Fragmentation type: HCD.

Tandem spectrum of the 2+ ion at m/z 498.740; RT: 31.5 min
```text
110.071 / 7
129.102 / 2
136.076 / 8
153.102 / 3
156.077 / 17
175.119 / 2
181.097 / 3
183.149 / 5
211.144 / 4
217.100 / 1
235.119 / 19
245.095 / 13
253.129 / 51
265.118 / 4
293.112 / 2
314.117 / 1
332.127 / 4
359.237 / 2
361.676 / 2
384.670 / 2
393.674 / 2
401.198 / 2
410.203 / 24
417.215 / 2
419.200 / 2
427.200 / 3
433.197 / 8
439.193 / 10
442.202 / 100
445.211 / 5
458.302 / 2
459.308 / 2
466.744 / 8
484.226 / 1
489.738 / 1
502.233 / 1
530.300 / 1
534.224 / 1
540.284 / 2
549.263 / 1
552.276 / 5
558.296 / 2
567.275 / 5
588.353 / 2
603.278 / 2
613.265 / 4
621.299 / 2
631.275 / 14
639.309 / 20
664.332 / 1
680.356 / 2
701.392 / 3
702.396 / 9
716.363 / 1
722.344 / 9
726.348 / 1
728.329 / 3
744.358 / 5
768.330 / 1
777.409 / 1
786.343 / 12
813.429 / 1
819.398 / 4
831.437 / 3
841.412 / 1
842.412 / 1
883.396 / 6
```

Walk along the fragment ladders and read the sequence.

The 2+ precursor ion, m/z 498.740, has neutral mass 995.465 Da.

The y ions, taken from the C-terminus, build up from water plus a proton (19.018):
y1 156.077: +137.059 = H
y2 253.129: +97.052 = P
y ion 439.193: +186.064 = perhaps W, or A + D, or E + G (order unknown)
y ion 552.276: +113.083 = L/I
y ion 639.309: +87.033 = S
y ion 786.343: +147.034 = M(+15.99)
y ion 883.396: +97.053 = P
MH+ minus the last y ion: 113.08 = L/I

b series, reading in from the N-terminus, initial value a proton (1.007):
b2 211.144: +210.137 = perhaps L/I + P (order unknown)
b4 445.211: +234.067 = perhaps M(+15.99) + S (order unknown)
b5 558.296: +113.085 = L/I
b ion 744.358: +186.062 = perhaps W, or A + D, or E + G (order unknown)
b ion 841.412: +97.054 = P
Delta mass, final b ion to full peptide (MH+ minus water): 137.05 = H

So far the sequence reads LPM(ox)SL[186.062 Da]PH, with masses in place of the unread parts. I and L are not distinguished.

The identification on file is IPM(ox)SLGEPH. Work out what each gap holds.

GE accounts for the 186.062 gap (calc. 186.064).
Whole peptide: calculated 995.475 Da, measured 995.465.

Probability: 0.90
What each peak is: y8++ at 442.20, y2 at 253.13, y8-CH4SO++ at 410.20, y6 at 639.31, y2-H2O at 235.12, y1 at 156.08, int PM(ox)SLGE at 631.28, int PM(ox) at 245.10, y7 at 786.34, y4 at 439.19, y7-CH4SO at 722.34, y8-H2O++ at 433.20, precursor-CH4SO++ at 466.74, imm H at 110.07, y8 at 883.40, a2 at 183.15, b7 at 744.36, b4 at 445.21, y5 at 552.28, b2 at 211.14, y8-CH4SO at 819.40, int PM(ox)S at 332.13, b4-H2O at 427.20, y7++ at 393.67, b7-CH4SO at 680.36, y7-CH4SO++ at 361.68, y6-H2O at 621.30, y7-H2O++ at 384.67, b5-H2O at 540.28, b5 at 558.30, a4 at 417.22, int PM(ox)-CO at 217.10, a7 at 716.36, y7-H2O at 768.33, a5 at 530.30, b7-H2O at 726.35, b8 M+1 at 842.41, int PM(ox)SLG at 502.23, precursor-H2O++ at 489.74, b8 at 841.41, int PM(ox)S-H2O at 314.12, b8-CH4SO at 777.41